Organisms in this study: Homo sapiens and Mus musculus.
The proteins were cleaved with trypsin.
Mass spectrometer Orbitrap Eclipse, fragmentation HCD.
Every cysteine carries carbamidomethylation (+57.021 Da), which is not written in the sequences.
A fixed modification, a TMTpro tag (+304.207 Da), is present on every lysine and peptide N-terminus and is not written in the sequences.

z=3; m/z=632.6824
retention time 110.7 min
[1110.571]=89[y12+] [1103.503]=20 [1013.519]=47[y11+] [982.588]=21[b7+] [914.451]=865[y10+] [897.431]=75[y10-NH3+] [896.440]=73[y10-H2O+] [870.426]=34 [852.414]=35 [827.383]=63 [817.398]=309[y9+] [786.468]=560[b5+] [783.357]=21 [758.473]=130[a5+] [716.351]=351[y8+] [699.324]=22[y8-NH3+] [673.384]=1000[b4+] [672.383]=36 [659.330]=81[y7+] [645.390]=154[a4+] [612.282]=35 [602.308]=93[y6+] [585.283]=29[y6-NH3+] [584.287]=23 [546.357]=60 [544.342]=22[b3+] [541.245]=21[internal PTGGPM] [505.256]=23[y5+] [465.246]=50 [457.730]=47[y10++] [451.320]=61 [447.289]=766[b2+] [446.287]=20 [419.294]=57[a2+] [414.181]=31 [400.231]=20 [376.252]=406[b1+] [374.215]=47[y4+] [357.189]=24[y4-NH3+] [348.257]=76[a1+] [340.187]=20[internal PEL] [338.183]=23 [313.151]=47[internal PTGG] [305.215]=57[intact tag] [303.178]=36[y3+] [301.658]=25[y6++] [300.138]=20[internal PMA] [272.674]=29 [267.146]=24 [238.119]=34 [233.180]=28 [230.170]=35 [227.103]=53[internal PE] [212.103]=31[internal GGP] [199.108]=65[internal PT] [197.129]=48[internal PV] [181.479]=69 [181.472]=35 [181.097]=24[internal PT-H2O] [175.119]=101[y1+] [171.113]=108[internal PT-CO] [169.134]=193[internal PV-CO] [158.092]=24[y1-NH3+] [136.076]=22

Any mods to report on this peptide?
Nope.

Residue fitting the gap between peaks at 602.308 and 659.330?
The interval measures 57.022 and matches glycine (G), residue mass 57.021.

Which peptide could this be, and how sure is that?
1. AAPELPVPTGGPMAGAR, 99%

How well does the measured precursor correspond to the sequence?
The mass error is -0.3 ppm, as the calculated m/z is 632.6826.

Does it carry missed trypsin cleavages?
Zero missed sites.

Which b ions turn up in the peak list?
b1, b2, b3, b4, b5 and b7.

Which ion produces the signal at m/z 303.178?
m/z 303.178 is due to y3+, that is, the last 3 residues (GAR), charge 1+.